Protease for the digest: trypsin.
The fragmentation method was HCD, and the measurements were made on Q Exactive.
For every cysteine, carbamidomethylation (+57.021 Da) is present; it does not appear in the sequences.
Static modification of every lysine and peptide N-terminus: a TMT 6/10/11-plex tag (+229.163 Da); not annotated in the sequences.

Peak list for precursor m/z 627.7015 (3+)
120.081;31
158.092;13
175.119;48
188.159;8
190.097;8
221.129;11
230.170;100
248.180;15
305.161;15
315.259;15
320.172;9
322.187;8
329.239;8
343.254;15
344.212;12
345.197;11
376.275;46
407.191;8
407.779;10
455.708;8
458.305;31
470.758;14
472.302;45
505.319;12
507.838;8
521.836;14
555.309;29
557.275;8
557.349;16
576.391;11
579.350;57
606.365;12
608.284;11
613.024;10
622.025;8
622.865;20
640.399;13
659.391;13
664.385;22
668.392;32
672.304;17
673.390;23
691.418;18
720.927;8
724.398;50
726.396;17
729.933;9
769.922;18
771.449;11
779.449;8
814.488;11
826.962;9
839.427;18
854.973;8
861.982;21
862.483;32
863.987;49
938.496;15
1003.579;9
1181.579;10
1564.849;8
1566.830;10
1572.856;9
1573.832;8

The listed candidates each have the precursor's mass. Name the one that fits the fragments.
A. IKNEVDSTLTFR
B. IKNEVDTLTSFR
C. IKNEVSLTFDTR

Answer: A
Matches (b and y ions) = 15 for A, 12 for B and 9 for C.

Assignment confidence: confident
Labelled peaks: 120.081: imm(F) | 158.092: y1-NH3+ | 175.119: y1+ | 230.170: whole tag | 305.161: y2-NH3+ | 315.259: a1+ | 322.187: y2+ | 343.254: b1+ | 407.779: b3++ | 472.302: b4++ | 521.836: b5++ | 579.350: b6++ | 622.025: precursor-NH3+++ | 622.865: b7++ | 664.385: b8-H2O++ | 673.390: b8++ | 720.927: b9-H2O++ | 724.398: y6+ | 729.933: b9++ | 769.922: y11++ | 771.449: b10-H2O++ | 839.427: y7+ | 938.496: y8+ | 1181.579: y10+